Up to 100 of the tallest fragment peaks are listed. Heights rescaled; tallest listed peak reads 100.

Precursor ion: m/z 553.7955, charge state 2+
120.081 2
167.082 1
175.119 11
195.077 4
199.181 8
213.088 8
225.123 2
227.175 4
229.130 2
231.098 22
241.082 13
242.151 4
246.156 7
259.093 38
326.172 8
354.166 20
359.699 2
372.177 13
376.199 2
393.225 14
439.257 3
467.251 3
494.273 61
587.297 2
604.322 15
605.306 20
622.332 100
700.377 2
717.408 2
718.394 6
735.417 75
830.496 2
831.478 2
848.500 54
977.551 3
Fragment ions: 120.081 -> imm F, 175.119 -> y1, 199.181 -> int(LL-CO), 227.175 -> int(LL), 229.130 -> y2-NH3, 231.098 -> a2, 241.082 -> b2-H2O, 242.151 -> int(LQ), 246.156 -> y2, 259.093 -> b2, 354.166 -> b3-H2O, 359.699 -> y6-NH3 2+, 372.177 -> b3, 376.199 -> y3-NH3, 393.225 -> y3, 467.251 -> b4-H2O, 494.273 -> y4, 604.322 -> y5-H2O, 605.306 -> y5-NH3, 622.332 -> y5, 717.408 -> y6-H2O, 718.394 -> y6-NH3, 735.417 -> y6, 830.496 -> y7-H2O, 831.478 -> y7-NH3, 848.500 -> y7, 977.551 -> y8
Putative IDs:
1. EELLQTFAR (99%)
PTMs: none; Chemical formula: C49H79N13O16; Monoisotopic mass: 1105.5768 Da; Error: -0.3 ppm; Cleavages seen: 8 of 8; Neutral mass: 1105.576 Da; Order not fixed by the main ion series: none

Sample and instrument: The study's record names Spodoptera frugiperda and Trichoplusia ni. Conditions of this sample: strain: High Five; material: cells; extract: tryptic peptides, high pH reversed-phase prefractionated; method: MaxQuant Andromeda peak list, HCD FTMS. Digest: trypsin. Where isotope peaks gave a fragment's charge, it was converted to its singly charged m/z.